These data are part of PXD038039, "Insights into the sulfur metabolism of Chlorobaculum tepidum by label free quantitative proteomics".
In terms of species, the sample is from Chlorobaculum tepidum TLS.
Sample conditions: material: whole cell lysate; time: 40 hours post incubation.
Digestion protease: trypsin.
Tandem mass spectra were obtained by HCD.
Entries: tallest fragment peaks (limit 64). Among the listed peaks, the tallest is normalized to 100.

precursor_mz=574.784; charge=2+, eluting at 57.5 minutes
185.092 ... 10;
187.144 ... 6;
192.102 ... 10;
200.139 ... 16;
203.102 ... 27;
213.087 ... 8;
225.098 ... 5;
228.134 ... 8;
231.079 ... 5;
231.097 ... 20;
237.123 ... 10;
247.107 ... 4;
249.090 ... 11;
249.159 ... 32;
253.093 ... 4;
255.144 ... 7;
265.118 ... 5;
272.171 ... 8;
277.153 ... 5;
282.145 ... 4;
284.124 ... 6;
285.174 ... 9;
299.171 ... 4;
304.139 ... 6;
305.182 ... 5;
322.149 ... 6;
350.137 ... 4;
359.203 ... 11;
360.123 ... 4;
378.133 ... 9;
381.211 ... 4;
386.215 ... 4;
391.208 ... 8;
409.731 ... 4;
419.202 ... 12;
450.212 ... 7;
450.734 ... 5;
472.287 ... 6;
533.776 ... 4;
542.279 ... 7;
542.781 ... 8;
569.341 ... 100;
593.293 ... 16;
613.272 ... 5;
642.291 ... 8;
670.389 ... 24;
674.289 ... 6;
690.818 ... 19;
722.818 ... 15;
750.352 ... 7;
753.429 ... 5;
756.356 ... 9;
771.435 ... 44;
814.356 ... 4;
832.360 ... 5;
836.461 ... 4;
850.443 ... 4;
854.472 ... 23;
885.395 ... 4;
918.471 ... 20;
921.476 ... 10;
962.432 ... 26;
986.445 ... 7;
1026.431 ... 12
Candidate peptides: {"TEM[+15.9949]TTPLSPR": "99%"}
PTMs: oxidation on M3 | Molecular formula: C47H81N13O18S | Cleavages seen: 7 of 9 | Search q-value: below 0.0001 | Source protein: Probable phosphoketolase (CT1524, Q8KCA0) | Protein's organism: Chlorobaculum tepidum | Observed mass: 1147.553 Da
Annotated peaks:
- 272.171: y2
- 359.203: y3
- 472.287: y4
- 569.341: y5
- 285.174: y5(2+)
- 670.389: y6
- 771.435: y7
- 918.471: y8
- 231.097: b2
- 378.133: b3
- 255.144: y2-NH3
- 753.429: y7-H2O
- 854.472: y8-CH4SO
- 450.734: y8-H2O(2+)
- 213.087: b2-H2O
- 360.123: b3-H2O
- 203.102: a2
- 350.137: a3
- 542.781: parent-CH4SO(2+)
- 185.092: int SP
- 231.079: int M[+15.9949]T-H2O
- 249.090: int M[+15.9949]T
Probable co-eluting peptide: YTEYPDAYK [z=2] - b2 265.118, y3 381.211, y5 593.293, y6 756.356, y7 885.395, y8 986.445